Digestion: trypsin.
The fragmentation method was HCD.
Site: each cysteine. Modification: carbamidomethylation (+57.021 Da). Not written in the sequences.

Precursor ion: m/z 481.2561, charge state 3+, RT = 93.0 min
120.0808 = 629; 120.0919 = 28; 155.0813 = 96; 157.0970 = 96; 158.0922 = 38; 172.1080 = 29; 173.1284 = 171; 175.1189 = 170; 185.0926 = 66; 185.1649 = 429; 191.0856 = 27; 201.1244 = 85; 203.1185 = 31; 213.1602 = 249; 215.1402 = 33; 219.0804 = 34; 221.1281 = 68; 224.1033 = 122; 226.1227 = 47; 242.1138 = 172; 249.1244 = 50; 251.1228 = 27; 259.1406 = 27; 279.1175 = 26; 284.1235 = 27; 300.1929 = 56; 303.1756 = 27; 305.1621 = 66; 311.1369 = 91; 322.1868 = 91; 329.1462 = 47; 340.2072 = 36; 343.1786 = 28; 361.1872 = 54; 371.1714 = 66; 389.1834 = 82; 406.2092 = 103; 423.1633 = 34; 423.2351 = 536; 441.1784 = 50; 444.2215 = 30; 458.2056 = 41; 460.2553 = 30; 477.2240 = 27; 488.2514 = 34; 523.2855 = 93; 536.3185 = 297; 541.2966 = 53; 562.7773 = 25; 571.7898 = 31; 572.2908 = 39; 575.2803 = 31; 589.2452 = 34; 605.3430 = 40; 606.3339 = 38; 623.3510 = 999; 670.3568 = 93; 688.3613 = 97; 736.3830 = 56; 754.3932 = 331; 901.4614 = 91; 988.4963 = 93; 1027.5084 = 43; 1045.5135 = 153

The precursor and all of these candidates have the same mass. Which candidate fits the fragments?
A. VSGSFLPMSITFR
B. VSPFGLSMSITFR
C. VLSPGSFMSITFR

C, which is VLSPGSFMSITFR.

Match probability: 99%
Marked peaks: y5 = 623.3510; F immonium = 120.0808; y3 = 423.2351; a2 = 185.1649; y6 = 754.3932; y4 = 536.3185; b2 = 213.1602; SPG internal = 242.1138; LS-CO internal = 173.1284; y1 = 175.1189; y9 = 1045.5135; SPG-H2O internal = 224.1033; y3-NH3 = 406.2092; b7 = 688.3613; SP-CO internal = 157.0970; PG internal = 155.0813; b6-H2O = 523.2855; b7-H2O = 670.3568; y8 = 988.4963; y7 = 901.4614; y2 = 322.1868; LS internal = 201.1244; PGSF internal = 389.1834; TF-CO internal = 221.1281; SP internal = 185.0926; y2-NH3 = 305.1621; b3 = 300.1929; y6-H2O = 736.3830; b6 = 541.2966; TF internal = 249.1244; SPGS internal = 329.1462; y9-H2O = 1027.5084; y5-H2O = 605.3430; y10++ M+1 = 572.2908; y1-NH3 = 158.0922; MS internal = 219.0804; IT internal = 215.1402; y10++ = 571.7898; y3-H2O++ = 203.1185; MS-CO internal = 191.0856; y5-H2O++ = 303.1756; FM-CO internal = 251.1228; FM internal = 279.1175; y10-H2O++ = 562.7773